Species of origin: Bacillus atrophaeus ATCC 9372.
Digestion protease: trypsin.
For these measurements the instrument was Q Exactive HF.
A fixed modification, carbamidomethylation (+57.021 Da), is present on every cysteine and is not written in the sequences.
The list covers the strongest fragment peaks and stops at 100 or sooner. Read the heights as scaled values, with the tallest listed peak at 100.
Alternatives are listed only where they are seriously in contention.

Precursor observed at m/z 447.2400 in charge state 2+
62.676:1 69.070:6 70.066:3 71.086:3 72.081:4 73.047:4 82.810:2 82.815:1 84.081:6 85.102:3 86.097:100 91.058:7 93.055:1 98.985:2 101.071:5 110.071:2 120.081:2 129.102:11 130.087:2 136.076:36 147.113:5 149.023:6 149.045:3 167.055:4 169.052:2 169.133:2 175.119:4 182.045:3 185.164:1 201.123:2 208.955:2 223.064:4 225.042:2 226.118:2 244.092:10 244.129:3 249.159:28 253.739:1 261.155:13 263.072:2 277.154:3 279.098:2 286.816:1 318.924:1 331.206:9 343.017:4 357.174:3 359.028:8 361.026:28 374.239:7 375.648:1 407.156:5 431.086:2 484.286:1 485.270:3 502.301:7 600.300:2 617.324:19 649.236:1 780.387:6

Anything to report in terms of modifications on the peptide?
No modification to report.

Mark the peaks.
imm K-NH3 84.08
imm L/I 86.10
imm Q 101.07
y(1)-H2O 129.10
y(1)-NH3 130.09
imm Y 136.08
y(1) 147.11
internal DQ 244.09
y(2)-NH3 244.13
a(2) 249.16
y(2) 261.16
b(2) 277.15
internal YD 279.10
internal DQL 357.17
y(3) 374.24
internal YDQ 407.16
y(4)-H2O 484.29
y(4)-NH3 485.27
y(4) 502.30
y(5)-NH3 600.30
y(5) 617.32
y(6) 780.39

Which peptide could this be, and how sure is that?
IYDQLNK, probability 99%

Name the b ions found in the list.
b2.

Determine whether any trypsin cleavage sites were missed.
Missed sites: 0.

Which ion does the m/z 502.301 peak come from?
The peak at m/z 502.301 is assigned to y(4), which represents the last 4 residues (QLNK), charge 1+.